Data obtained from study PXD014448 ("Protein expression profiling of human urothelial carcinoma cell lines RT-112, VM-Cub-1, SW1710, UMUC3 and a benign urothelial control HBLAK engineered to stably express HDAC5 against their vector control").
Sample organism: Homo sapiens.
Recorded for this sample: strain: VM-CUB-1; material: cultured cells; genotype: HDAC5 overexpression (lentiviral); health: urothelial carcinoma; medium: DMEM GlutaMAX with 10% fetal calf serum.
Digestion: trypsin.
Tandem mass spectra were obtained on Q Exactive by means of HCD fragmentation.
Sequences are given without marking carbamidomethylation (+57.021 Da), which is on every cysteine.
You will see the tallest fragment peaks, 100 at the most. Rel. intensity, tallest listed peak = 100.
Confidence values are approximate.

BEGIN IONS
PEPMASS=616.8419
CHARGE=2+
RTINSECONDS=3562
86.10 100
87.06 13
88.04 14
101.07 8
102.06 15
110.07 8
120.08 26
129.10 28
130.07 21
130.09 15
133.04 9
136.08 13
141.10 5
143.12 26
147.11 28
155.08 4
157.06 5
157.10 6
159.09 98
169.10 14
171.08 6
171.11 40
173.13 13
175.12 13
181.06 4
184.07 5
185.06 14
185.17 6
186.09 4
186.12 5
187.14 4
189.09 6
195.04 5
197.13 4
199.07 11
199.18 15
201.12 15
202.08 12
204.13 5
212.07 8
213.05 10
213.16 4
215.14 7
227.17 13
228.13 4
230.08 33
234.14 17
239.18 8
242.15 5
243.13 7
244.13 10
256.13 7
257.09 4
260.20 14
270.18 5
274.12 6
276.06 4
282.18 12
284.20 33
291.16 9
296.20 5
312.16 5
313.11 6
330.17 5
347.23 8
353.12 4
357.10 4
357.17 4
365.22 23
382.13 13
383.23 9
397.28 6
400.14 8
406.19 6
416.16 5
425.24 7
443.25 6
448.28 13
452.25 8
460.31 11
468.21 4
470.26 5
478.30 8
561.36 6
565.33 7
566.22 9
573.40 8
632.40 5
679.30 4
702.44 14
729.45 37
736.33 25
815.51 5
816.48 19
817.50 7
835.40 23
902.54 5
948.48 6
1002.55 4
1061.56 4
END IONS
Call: ESNSLEISLIK (0.98)
Modified residues: none; Chemical formula: C53H93N13O20; Calculated monoisotopic mass: 1231.6660 Da; Mass error: +2.6 ppm; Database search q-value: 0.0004; Species: Homo sapiens; Precursor neutral mass: 1231.669 Da
What each peak is:
- 86.10: imm L/I
- 87.06: imm N
- 102.06: a1
- 129.10: y1-H2O
- 130.09: y1-NH3
- 147.11: y1
- 189.09: a2
- 199.07: b2-H2O
- 260.20: y2
- 312.16: internal SLE-H2O
- 313.11: b3-H2O
- 330.17: internal SLE
- 400.14: b4-H2O
- 443.25: internal SLEI
- 460.31: y4
- 573.40: y5
- 702.44: y6
- 815.51: y7
- 902.54: y8
Probably mixed in: AVLLVGLCDSGK [z=2] - b2 171.11, y2 204.13, b3 284.20, y3 291.16, b4 397.28, y4 406.19, y5 566.22, y6 679.30, y7 736.33, y8 835.40, y9 948.48, y10 1061.56